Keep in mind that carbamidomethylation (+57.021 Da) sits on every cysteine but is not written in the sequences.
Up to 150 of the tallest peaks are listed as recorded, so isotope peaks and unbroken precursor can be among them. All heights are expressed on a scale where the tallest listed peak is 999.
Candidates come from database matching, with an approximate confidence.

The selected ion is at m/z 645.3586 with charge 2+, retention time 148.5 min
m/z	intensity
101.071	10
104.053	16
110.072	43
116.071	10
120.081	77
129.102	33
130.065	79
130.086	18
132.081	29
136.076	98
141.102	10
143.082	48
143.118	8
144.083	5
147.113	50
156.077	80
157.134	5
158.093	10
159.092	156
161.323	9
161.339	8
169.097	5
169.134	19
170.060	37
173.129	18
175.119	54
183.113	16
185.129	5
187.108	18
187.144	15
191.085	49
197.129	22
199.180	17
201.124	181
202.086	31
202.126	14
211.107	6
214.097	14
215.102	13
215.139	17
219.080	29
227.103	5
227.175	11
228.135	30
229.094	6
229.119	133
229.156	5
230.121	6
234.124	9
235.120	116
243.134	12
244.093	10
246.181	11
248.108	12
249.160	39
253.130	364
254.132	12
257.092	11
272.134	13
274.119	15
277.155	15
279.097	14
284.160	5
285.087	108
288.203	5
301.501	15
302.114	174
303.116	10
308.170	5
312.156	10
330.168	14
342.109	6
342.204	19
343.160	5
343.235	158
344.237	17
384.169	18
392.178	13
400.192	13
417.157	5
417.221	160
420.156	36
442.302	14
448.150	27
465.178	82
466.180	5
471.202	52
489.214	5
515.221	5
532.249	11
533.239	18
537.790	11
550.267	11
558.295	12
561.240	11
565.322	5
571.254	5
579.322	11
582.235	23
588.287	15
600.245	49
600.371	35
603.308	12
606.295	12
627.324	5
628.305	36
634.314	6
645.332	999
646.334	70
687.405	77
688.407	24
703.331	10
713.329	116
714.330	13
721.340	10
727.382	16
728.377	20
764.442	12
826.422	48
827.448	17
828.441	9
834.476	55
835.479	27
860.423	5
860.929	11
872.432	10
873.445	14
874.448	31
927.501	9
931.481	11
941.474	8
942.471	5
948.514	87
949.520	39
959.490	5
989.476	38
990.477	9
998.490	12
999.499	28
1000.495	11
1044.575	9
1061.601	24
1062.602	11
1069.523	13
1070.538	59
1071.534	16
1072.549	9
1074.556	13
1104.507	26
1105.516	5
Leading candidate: DLLNFSGTVPVK
Estimated confidence: firm
Modified residues: none
Formula: C59H96N14O18
Theoretical neutral mass: 1288.7027 Da
Precursor mass error: -0.0 ppm
Matched intensity: 21%
Bond coverage: 9 of 11
Source protein: Tumor susceptibility 101 (UEVLD, A0A8V1A5C6)
Location: 51-62
Organism: Gallus gallus
Neutral mass: 1288.703 Da
Explained peaks:
y1 147.113
y2 246.181
y3 343.235
y4 442.302
y6 600.371
y7 687.405
y8 834.476
y9 948.514
y10 1061.601
b2 229.119
b3 342.204
b5 603.308
y1-H2O 129.102
y1-NH3 130.086
y2-NH3 229.156
y9-NH3 931.481
y10-NH3 1044.575
b2-H2O 211.107
a2 201.124
imm F 120.081
a2 M+1 202.126
b2 M+1 230.121
y3 M+1 344.237
y7 M+1 688.407
y8 M+1 835.479
y9 M+1 949.520
y10 M+1 1062.602

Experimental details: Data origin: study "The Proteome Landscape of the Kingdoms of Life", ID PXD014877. Experimental condition: organism: Gallus gallus; fraction: high-pH fraction 7. The enzyme used for digestion was trypsin. Spectra were acquired by HCD fragmentation; the instrument was Q Exactive.